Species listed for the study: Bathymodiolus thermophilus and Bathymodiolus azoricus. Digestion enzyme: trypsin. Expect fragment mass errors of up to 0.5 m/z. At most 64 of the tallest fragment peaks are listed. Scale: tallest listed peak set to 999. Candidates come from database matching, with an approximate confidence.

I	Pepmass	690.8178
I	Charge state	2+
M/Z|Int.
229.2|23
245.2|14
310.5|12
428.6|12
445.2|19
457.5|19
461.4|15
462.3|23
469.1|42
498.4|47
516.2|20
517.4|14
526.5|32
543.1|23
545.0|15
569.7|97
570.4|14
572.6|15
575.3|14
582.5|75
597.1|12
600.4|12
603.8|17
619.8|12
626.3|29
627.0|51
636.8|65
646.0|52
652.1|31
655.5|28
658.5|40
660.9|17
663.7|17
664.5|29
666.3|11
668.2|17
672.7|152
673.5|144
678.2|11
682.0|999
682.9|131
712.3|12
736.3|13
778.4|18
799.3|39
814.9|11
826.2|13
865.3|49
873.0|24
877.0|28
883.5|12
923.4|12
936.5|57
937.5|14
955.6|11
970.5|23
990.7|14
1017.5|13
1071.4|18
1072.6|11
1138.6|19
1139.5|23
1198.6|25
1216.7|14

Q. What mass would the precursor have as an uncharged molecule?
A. 1379.621 Da. Working: subtract the proton mass 1.00728 from the m/z, then multiply by 2.

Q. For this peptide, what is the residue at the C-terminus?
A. Lysine [K].

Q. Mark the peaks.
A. 469.1: y8++, 498.4: y4, 526.5: y9++, 569.7: y10++, 582.5: b5, 626.3: y11++, 682.0: parent-H2O++, 799.3: y7, 865.3: b8-H2O, 936.5: y8, 937.5: y8 isotope, 970.5: b9

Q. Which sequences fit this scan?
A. EISDHTAESTYK
Confidence in the match: 0.99

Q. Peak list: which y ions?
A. y4, y7, y8, y9, y10 and y11.